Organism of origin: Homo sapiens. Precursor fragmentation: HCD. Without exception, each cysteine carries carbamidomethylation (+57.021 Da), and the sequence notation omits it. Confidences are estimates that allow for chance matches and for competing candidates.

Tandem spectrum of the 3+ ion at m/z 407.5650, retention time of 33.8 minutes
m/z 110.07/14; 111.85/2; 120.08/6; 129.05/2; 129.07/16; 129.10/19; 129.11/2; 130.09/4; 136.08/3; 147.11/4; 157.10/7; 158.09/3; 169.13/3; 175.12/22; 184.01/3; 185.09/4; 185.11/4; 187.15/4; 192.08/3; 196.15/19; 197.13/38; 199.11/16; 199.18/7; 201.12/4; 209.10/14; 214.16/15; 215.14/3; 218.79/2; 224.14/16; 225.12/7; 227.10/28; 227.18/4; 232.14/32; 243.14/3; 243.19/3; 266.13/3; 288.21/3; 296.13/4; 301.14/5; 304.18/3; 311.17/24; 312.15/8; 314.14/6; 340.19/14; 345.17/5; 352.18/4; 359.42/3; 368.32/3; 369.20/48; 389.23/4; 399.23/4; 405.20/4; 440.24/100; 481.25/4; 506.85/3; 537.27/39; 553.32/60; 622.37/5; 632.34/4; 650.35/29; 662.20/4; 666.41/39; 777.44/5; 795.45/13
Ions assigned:
440.24  y4
553.32  y5
369.20  y3
666.41  y6
537.27  b5-18
232.14  y2
650.35  b6-18
227.10  int. PE
311.17  b3-18
175.12  y1
199.11  int. PE-28
224.14  b2-18
214.16  a2
340.19  int. PEL
110.07  immonium H
209.10  int. AH
795.45  y7
312.15  b3-17
225.12  b2-17
157.10  int. SP-28
199.18  int. LL-28
314.14  int. SPE
777.44  y7-18
352.18  y3-17
389.23  y7-18^2
185.09  int. SP
185.11  y3^2
227.18  int. LL
201.12  int. IS
296.13  int. SPE-18
243.14  int. EL
266.13  int. AHG
215.14  int. EL-28
158.09  y1-17
Putative peptide: QISPELLAHGR
Certainty: 99%
Formula: C53H89N17O16; Monoisotopic mass: 1219.6673 Da; Precursor mass error: +4.8 ppm; Share of listed intensity explained: 77%; Backbone bonds with an ion: 7 of 10; Order taken from the database: Q1-P4